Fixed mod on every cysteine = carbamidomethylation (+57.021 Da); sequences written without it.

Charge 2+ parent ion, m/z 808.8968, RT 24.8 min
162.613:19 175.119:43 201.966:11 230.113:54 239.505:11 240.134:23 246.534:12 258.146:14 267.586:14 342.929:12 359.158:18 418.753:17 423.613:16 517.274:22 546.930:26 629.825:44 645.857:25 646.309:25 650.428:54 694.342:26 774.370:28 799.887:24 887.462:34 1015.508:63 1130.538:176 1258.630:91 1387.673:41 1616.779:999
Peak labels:
175.119: y1+
230.113: b2+
359.158: b3+
517.274: y4+
629.825: y10++
646.309: y5+
694.342: y11++
774.370: y6+
799.887: p-H2O++
887.462: y7+
1015.508: y8+
1130.538: y9+
1258.630: y10+
1387.673: y11+
1616.779: p+
Best hit: TQEKDQLQELNDR - 99%
PTMs: none | Precursor error: -0.7 ppm | From protein: Neurofilament light polypeptide-like (LOC113038727, A0A6P6IWQ7) | Location: 87-99 | Observed mass: 1615.779 Da | Residues the ladder does not order: T1-Q2, L10-D12

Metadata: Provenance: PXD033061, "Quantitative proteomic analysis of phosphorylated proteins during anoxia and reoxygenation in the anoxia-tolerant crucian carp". organism=Carassius carassius. The sample: material: brain; extract: phosphopeptides (TiO2 enrichment). Digestion protease: trypsin. Tandem mass spectra were obtained on Q Exactive.